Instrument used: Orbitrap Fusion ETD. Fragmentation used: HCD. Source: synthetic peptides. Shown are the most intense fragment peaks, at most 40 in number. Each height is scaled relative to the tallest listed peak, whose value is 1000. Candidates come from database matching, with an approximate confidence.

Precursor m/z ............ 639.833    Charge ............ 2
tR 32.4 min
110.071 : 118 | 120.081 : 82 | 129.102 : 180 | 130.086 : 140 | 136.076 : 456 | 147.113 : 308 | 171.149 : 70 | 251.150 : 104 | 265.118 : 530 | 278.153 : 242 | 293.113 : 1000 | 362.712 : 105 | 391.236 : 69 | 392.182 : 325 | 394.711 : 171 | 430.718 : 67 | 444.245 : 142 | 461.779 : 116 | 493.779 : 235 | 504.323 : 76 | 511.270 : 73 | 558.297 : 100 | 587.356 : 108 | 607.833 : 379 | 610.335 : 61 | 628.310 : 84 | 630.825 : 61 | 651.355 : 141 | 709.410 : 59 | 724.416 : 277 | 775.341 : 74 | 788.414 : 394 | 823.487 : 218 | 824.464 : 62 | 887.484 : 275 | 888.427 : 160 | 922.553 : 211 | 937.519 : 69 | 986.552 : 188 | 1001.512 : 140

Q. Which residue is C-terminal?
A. Lysine, symbol K.

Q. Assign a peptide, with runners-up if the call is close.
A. YEVVHM[Oxidation]LLMK, probability 0.99

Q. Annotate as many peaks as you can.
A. 110.071 [imm H] | 129.102 [y1-H2O] | 130.086 [y1-NH3] | 136.076 [imm Y] | 147.113 [y1] | 265.118 [a2] | 278.153 [y2] | 293.113 [b2] | 362.712 [y6-CH4SO++] | 391.236 [y3] | 392.182 [b3] | 394.711 [y6++] | 444.245 [y7++] | 461.779 [y8-CH4SO++] | 493.779 [y8++] | 504.323 [y4] | 511.270 [int HM[Oxidation]LL] | 558.297 [y9++] | 587.356 [y5-CH4SO] | 607.833 [p-CH4SO++] | 628.310 [b5] | 630.825 [p-H2O++] | 651.355 [y5] | 724.416 [y6-CH4SO] | 775.341 [b6] | 788.414 [y6] | 823.487 [y7-CH4SO] | 887.484 [y7] | 888.427 [b7] | 922.553 [y8-CH4SO] | 937.519 [b8-CH4SO] | 986.552 [y8] | 1001.512 [b8]

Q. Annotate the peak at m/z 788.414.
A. Identity of m/z 788.414: y6 - the last 6 residues (HMLLMK), charge 1+.

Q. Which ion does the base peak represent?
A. The ion observed at m/z 293.113 is b2. It represents the first 2 residues (YE), charge 1+.

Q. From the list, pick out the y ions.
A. y1, y2, y3, y4, y5, y6, y7, y8 and y9.